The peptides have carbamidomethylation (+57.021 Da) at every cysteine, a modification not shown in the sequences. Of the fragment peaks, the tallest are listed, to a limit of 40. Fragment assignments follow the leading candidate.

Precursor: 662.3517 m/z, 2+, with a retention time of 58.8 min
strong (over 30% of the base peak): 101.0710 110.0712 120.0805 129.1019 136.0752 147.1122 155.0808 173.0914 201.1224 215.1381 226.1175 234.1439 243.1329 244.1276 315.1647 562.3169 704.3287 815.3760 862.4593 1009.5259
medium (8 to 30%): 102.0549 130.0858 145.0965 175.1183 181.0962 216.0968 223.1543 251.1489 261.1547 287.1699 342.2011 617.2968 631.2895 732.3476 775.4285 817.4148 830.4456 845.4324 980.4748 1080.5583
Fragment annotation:
147.1122 → y1
234.1439 → y2
562.3169 → y6
775.4285 → y8
862.4593 → y9
1009.5259 → y10
1080.5583 → y11
173.0914 → b2
244.1276 → b3
315.1647 → b4
129.1019 → y1-18
130.0858 → y1-17
845.4324 → y9-17
155.0808 → b2-18
226.1175 → b3-18
145.0965 → a2
287.1699 → a4
201.1224 → int IS
216.0968 → int GSA
120.0805 → immonium F
Call: ATAAFSNVGSAISK
Match confidence: 99%
Molecular formula: C57H94N16O20; Mass error: +4.4 ppm; Matched intensity: 55%; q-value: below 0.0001; Organism: Sparus aurata; Order not shown by the fragments: A1-T2, N7-V8, G9-I12

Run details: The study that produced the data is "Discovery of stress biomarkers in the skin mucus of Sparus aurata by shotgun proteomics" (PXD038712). The origin of the sample is Sparus aurata. Sample details: material: skin mucus; treatment: hypoxia. The digestion used trypsin. Acquired on Q Exactive.